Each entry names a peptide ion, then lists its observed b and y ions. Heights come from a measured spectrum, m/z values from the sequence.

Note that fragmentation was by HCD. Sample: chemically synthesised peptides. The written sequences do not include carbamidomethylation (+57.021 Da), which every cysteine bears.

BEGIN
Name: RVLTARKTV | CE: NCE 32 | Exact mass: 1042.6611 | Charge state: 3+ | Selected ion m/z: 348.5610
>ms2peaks
	118.086,3000 [y1]
	219.134,700 [y2]
	256.177,8599 [b2]
	338.211,200 [y6++]
	347.229,300 [y3]
	349.227,3899 [b6++]
	369.261,4900 [b3]
	394.753,300 [y7++]
	413.275,10000 [b7++]
	463.798,1200 [b8++]
	470.309,1400 [b4]
	503.330,700 [y4]
	541.346,1500 [b5]
	574.367,2300 [y5]
	675.415,2400 [y6]
	697.447,500 [b6]
	788.499,1400 [y7]
	887.567,300 [y8]
END

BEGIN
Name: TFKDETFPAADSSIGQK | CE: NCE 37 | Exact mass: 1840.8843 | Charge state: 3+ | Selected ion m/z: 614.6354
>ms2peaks
	147.113,2700 [y1]
	249.123,1700 [b2]
	275.171,1600 [y2]
	332.193,10000 [y3]
	361.671,300 [b6++]
	377.218,600 [b3]
	435.206,100 [b7++]
	445.277,3401 [y4]
	483.732,200 [b8++]
	487.251,4900 [y10++]
	492.245,2100 [b4]
	532.309,2600 [y5]
	619.341,5200 [y6]
	621.288,4500 [b5]
	722.336,2700 [b6]
	734.368,4800 [y7]
	805.405,7998 [y8]
	869.404,3000 [b7]
	876.442,6401 [y9]
	973.495,3401 [y10]
	1037.494,100 [b9]
END

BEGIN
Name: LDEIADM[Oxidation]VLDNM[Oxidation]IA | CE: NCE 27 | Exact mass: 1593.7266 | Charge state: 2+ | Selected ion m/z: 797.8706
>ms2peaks
	203.139,3701 [y2]
	229.118,4399 [b2]
	350.174,1500 [y3]
	358.161,10000 [b3]
	464.217,900 [y4]
	471.245,3899 [b4]
	542.282,1801 [b5]
	657.309,1899 [b6]
	692.328,1600 [y6]
	791.397,900 [y7]
	804.344,2200 [b7]
	903.413,4800 [b8]
	1016.497,2300 [b9]
	1131.524,1400 [b10]
	1245.567,2500 [b11]
	1392.602,3701 [b12]
END

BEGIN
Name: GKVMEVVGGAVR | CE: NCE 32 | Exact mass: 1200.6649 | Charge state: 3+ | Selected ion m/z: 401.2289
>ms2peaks
	173.116,100 [y3++]
	175.119,1801 [y1]
	186.124,700 [b2]
	201.627,200 [y4++]
	274.187,900 [y2]
	285.192,600 [b3]
	345.224,700 [y3]
	402.246,1400 [y4]
	416.233,300 [b4]
	459.267,10000 [y5]
	545.275,1500 [b5]
	558.336,1801 [y6]
	644.344,1600 [b6]
END

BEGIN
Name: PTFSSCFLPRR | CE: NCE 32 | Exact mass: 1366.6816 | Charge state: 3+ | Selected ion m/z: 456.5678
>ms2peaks
	175.119,1801 [y1]
	199.108,900 [b2]
	214.640,100 [y3++]
	271.182,100 [y4++]
	344.716,100 [y5++]
	424.732,300 [y6++]
	428.273,800 [y3]
	468.248,900 [y7++]
	511.764,3201 [y8++]
	541.357,300 [y4]
	585.298,8398 [y9++]
	635.822,10000 [y10++]
	688.425,200 [y5]
	935.488,200 [y7]
	1022.520,300 [y8]
END